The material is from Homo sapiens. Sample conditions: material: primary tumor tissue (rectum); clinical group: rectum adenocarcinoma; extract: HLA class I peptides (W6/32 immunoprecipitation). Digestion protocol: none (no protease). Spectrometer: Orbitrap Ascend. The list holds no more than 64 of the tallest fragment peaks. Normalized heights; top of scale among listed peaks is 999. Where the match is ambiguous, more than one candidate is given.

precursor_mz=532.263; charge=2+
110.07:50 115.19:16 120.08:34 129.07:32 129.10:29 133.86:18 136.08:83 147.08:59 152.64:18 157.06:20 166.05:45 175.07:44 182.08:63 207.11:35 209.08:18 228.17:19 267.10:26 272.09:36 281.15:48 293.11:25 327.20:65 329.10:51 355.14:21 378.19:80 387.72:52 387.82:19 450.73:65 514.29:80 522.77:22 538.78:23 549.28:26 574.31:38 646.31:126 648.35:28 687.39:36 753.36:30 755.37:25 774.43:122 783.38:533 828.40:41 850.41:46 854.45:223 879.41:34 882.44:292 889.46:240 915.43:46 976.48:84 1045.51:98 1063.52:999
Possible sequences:
1. SSDSLRHVY (confidence 0.99)
PTMs: none | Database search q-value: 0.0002 | Organism: Homo sapiens | Order taken from the database: none
Fragment ions:
1063.52: precursor
783.38: b7
882.44: b8
889.46: y7
854.45: a8
646.31: b6
774.43: y6
976.48: y8
136.08: immonium Y
182.08: y1
147.08: a2
387.72: y6++
110.07: immonium H
281.15: y2
175.07: b2
574.31: y4
272.09: b3-H2O
687.39: y5
157.06: b2-H2O